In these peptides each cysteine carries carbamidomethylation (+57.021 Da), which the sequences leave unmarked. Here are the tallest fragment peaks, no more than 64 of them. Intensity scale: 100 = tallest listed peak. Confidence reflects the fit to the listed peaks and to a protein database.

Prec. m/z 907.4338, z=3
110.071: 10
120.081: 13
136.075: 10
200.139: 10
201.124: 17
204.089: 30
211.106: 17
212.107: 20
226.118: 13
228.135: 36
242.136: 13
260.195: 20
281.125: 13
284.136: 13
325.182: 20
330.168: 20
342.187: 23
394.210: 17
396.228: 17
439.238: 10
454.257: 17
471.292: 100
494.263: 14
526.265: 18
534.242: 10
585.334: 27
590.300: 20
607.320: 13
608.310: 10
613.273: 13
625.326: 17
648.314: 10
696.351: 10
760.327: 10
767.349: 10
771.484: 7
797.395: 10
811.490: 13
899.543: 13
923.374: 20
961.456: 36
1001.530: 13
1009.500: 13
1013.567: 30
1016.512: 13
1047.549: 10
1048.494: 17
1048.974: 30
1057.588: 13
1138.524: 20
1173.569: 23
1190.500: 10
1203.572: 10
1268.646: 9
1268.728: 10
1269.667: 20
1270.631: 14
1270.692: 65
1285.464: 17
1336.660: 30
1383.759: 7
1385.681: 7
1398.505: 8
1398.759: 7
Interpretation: NLNPSVPNLCQM(ox)YCSDLLNPNLK [90%]
Mods: oxidation on M12; Elemental formula: C115H186N32O38S3; Mass error: +1.0 ppm; Bonds covered: 10 of 22; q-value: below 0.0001
Assigned peaks:
110.071: 10 ?
120.081: 13 ?
136.075: 10 Y immonium
200.139: 10 a2
201.124: 17 ?
204.089: 30 ?
211.106: 17 b2-NH3
212.107: 20 ?
226.118: 13 ?
228.135: 36 b2
242.136: 13 ?
260.195: 20 y2
281.125: 13 ?
284.136: 13 ?
325.182: 20 ?
330.168: 20 ?
342.187: 23 ?
394.210: 17 ?
396.228: 17 ?
439.238: 10 b4
454.257: 17 y4-NH3
471.292: 100 y4
494.263: 14 ?
526.265: 18 b5
534.242: 10 ?
585.334: 27 y5
590.300: 20 ?
607.320: 13 b6-H2O
608.310: 10 b6-NH3
613.273: 13 internal PNLCQ
625.326: 17 b6
648.314: 10 ?
696.351: 10 ?
760.327: 10 ?
767.349: 10 ?
771.484: 7 ?
797.395: 10 ?
811.490: 13 y7
899.543: 13 ?
923.374: 20 ?
961.456: 36 ?
1001.530: 13 ?
1009.500: 13 ?
1013.567: 30 y9
1016.512: 13 ?
1047.549: 10 ?
1048.494: 17 y17++
1048.974: 30 ?
1057.588: 13 ?
1138.524: 20 ?
1173.569: 23 ?
1190.500: 10 ?
1203.572: 10 ?
1268.646: 9 ?
1268.728: 10 ?
1269.667: 20 ?
1270.631: 14 ?
1270.692: 65 ?
1285.464: 17 ?
1336.660: 30 y11
1383.759: 7 ?
1385.681: 7 ?
1398.505: 8 ?
1398.759: 7 ?

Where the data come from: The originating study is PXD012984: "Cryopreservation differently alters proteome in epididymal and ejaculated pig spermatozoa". Source organism: Sus scrofa domesticus. Conditions of this sample: material: spermatozoa. The protein sample was treated with trypsin for digestion. The peptides were measured on TripleTOF 5600.